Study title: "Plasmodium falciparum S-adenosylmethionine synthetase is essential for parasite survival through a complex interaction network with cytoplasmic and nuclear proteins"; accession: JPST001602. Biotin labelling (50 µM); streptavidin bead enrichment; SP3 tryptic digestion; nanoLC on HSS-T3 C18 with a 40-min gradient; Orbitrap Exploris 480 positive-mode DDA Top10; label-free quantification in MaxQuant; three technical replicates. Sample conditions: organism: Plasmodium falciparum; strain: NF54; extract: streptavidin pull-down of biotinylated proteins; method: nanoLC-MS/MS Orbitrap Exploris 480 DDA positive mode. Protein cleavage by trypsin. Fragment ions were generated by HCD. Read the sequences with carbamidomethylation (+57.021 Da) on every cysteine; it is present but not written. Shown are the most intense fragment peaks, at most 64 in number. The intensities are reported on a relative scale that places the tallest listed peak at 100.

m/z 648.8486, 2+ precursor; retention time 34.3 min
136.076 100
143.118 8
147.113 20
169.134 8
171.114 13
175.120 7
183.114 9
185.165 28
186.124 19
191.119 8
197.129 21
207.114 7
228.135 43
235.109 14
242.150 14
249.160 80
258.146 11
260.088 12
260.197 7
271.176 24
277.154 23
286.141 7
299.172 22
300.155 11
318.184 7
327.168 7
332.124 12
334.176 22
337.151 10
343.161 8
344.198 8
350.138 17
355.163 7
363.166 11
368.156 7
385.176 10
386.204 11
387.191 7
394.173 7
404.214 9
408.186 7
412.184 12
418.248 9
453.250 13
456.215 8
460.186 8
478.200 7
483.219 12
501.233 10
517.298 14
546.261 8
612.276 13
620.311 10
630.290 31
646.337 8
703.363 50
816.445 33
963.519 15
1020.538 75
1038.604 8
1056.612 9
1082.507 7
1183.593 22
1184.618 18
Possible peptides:
  IYGFLGELQEK: secure
Modified residues: none; Calculated mass: 1295.6762 Da; Precursor error: +5.0 ppm; Bonds covered: 9 of 10; Observed mass: 1295.683 Da
Fragment assignments: {"Y immonium": 136.076, "a2": 249.160, "y9": 1020.538, "y6": 703.363, "y7": 816.445, "b2": 277.154, "y10": 1183.593, "b3": 334.176, "y1": 147.113, "y8": 963.519, "internal LQ": 242.150, "y4": 517.298, "internal LG": 171.114, "internal LGE": 300.155, "y3-H2O": 386.204, "y2-H2O": 258.146, "y3": 404.214, "internal LG-CO": 143.118, "y5": 646.337, "y3-NH3": 387.191, "internal GFL": 318.184}